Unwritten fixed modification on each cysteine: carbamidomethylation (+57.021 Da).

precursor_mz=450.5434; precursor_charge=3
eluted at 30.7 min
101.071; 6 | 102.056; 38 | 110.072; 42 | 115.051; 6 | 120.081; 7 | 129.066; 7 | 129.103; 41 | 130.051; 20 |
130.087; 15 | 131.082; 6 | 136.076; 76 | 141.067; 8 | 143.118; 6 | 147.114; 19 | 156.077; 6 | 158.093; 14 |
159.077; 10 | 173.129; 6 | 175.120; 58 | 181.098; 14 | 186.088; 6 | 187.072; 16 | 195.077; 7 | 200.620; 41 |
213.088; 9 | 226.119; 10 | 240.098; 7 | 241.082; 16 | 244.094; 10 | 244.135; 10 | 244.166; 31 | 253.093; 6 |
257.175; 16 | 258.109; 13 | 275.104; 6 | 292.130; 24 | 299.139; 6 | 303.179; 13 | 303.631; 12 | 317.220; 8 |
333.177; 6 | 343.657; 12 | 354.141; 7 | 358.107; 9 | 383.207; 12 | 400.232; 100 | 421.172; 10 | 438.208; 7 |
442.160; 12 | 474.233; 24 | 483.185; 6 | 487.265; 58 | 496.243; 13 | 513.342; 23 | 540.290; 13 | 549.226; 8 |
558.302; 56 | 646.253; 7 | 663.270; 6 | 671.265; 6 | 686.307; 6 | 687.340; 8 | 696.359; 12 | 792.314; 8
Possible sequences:
1) YQEQGGEASPQR (very high)
Mods: none | Formula: C55H84N18O22 | Mass error: +5.6 ppm | Intensity explained: 60% | Bonds covered: 8 of 11 | Protein: Drebrin-like protein (DBNL, Q9UJU6) | Location: 224-235 | Species: Homo sapiens | Order taken from the database: Y1-Q2, Q4-G6
Annotated peaks: 400.232 [y3+]; 136.076 [Y immonium]; 175.120 [y1+]; 487.265 [y4+]; 558.302 [y5+]; 200.620 [y3++]; 102.056 [E immonium]; 292.130 [b2+]; 187.072 [internal GE]; 158.093 [y1-NH3+]; 258.109 [internal QE]; 540.290 [y5-H2O+]; 303.179 [y2+]; 383.207 [y3-NH3+]; 159.077 [internal AS]; 244.135 [y4++]; 421.172 [b3+]; 226.119 [internal PQ]; 244.094 [internal GGE]; 792.314 [b7+]; 687.340 [y6+]; 141.067 [internal AS-H2O]; 240.098 [internal QE-H2O]; 646.253 [b6-NH3+]; 663.270 [b6+]; 101.071 [Q immonium]; 115.051 [internal GG]; 186.088 [internal QG]; 131.082 [internal AS-CO]; 275.104 [b2-NH3+]

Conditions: The biological material was derived from Homo sapiens. Conditions of this sample: material: colorectal tissue, microdissected cells (FFPE); clinical group: cancer. Peptides were generated by digestion with trypsin. Spectra were acquired by HCD fragmentation.